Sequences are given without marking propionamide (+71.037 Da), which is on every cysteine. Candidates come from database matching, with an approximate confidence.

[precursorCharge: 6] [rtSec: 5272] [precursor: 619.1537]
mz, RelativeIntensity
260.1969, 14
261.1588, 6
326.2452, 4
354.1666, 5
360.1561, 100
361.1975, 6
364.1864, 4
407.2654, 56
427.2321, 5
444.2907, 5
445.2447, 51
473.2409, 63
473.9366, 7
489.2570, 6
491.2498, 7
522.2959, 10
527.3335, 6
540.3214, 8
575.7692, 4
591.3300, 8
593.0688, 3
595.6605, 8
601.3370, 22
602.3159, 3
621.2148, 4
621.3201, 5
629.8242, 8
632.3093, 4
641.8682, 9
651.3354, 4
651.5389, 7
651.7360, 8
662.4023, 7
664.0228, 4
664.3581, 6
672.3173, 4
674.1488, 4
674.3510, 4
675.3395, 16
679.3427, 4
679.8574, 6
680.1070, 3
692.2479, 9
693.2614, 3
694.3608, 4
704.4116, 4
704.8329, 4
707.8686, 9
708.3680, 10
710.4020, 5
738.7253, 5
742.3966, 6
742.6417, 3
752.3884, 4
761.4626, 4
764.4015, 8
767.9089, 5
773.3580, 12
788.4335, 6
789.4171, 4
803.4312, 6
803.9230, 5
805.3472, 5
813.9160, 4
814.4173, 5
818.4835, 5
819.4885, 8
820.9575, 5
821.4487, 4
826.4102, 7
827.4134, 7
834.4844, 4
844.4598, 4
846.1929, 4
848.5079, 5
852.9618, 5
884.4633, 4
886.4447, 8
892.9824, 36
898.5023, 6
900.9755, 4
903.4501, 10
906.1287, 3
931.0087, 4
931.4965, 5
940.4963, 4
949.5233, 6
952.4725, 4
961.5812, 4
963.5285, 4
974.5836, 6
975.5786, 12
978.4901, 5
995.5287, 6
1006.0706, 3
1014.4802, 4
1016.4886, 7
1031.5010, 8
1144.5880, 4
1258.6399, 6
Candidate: NETLDATHLAEFHQIEGVVADHGLTLGHLM[Oxidation]GVLR
Chance of being right: 90%
Mods: oxidation on M30
Theoretical neutral mass: 3708.8682 Da
Intensity explained: 11%
Bonds covered: 11 of 33
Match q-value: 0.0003
Source protein: Phenylalanine--tRNA ligase alpha subunit (FARSA, Q9Y285)
Species: Homo sapiens
Observed mass: 3708.879 Da
Residues the ladder does not order: N1-I15, G17-V18, G23-L26, G27-H28, G31-R34
Peak identities: 444.29 (y4); 473.94 (y13^3); 527.33 (y5-64); 591.33 (y5); 641.87 (y12^2); 664.02 (y19^3); 664.36 (y19^3 M+1); 704.41 (y6); 710.40 (y13^2); 767.91 (y14^2); 803.43 (y15^2); 844.46 (y16-17^2); 852.96 (y16^2); 898.50 (y8); 931.01 (y18^2); 963.53 (y19-64^2); 995.53 (y19^2)

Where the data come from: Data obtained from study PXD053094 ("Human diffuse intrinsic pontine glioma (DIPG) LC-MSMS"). Organism of origin: Homo sapiens. Enzyme used for proteolysis: trypsin. MS/MS on Q Exactive HF, fragmentation by HCD.